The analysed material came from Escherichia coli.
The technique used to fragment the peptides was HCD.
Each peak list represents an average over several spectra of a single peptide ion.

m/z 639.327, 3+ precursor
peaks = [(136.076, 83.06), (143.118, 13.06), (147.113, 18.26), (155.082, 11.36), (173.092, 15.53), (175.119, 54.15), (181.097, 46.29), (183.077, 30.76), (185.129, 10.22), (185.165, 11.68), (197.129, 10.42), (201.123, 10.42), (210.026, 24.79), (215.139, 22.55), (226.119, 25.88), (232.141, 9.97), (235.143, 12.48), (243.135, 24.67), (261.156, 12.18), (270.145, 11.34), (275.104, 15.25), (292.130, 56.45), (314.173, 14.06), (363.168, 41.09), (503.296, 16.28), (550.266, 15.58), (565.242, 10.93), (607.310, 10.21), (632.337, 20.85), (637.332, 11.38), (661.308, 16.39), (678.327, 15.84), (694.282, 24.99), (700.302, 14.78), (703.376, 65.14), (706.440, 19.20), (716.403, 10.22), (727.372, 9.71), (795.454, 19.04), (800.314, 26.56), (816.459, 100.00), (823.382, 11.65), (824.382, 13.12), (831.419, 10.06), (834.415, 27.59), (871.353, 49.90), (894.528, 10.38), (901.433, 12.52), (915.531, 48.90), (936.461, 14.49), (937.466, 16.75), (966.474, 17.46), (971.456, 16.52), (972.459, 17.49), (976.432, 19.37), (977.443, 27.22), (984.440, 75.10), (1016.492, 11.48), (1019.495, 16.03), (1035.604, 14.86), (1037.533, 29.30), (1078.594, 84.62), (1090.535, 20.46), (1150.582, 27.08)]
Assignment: ATAAGAVAGGVAGQGVQSAMNK
Reliability: high
Modified residues: none
Molecular formula: C78H134N26O28S
Explained intensity: 12%
Protein's organism: Escherichia coli
Explained peaks: 147.113 -> y1; 155.082 -> b2-H2O; 173.092 -> b2; 226.119 -> b3-H2O; 261.156 -> y2; 550.266 -> y5; 678.327 -> y6; 727.372 -> b10; 834.415 -> y8; 1019.495 -> y10; 1090.535 -> y11